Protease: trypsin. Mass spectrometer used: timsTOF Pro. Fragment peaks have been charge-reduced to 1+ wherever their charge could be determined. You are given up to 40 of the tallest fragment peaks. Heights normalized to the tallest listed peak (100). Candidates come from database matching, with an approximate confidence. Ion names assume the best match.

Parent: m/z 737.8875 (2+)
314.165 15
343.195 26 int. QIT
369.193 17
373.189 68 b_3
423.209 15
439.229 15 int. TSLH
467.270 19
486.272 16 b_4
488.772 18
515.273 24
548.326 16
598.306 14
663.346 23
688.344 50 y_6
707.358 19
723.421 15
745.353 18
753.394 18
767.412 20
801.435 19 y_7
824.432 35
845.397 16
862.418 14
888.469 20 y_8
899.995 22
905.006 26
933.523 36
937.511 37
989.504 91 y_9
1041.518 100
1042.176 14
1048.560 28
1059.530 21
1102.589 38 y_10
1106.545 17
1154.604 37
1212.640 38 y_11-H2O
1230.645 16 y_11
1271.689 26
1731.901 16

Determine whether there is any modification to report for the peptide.
None.

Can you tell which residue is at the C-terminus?
F, phenylalanine.

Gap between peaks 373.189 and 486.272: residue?
The match is leucine or isoleucine (L/I): gap 113.083, residue mass 113.084.

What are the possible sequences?
LMQITSLHSLNAF, very high, 99%

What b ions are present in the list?
b3 and b4.

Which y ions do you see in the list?
y6, y7, y8, y9, y10 and y11.